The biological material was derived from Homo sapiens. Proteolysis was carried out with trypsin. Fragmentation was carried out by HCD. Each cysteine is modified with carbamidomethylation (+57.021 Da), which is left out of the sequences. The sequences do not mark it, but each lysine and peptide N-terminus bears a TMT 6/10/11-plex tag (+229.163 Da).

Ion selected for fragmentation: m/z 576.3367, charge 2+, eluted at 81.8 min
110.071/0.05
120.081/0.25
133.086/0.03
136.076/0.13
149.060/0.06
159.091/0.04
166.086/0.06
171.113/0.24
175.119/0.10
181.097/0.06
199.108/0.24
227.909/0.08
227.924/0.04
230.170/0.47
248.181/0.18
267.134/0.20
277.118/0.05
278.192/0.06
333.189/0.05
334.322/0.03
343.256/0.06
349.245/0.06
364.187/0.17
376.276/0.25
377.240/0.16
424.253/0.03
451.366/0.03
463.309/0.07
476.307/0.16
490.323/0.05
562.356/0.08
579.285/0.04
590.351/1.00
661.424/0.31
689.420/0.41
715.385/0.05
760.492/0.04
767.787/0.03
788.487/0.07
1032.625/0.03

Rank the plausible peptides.
FVNVVPTF
Estimated probability: 0.99

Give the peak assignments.
y1 +F 166.086, y2 +T 267.134, y3 +P 364.187, b1 +F 377.240, b2 +V 476.307, b3 +N 590.351, b4 +V 689.420, b5 +V 788.487, a1 349.245, a3 562.356, a4 661.424, a5 760.492, internal PT-CO 171.113, internal PT-H2O 181.097, internal PT 199.108, Imm-F 120.081, tag ion 230.170

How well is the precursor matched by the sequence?
The theoretical m/z is 576.3367, which gives an error of -0.1 ppm.

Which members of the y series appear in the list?
y1, y2 and y3.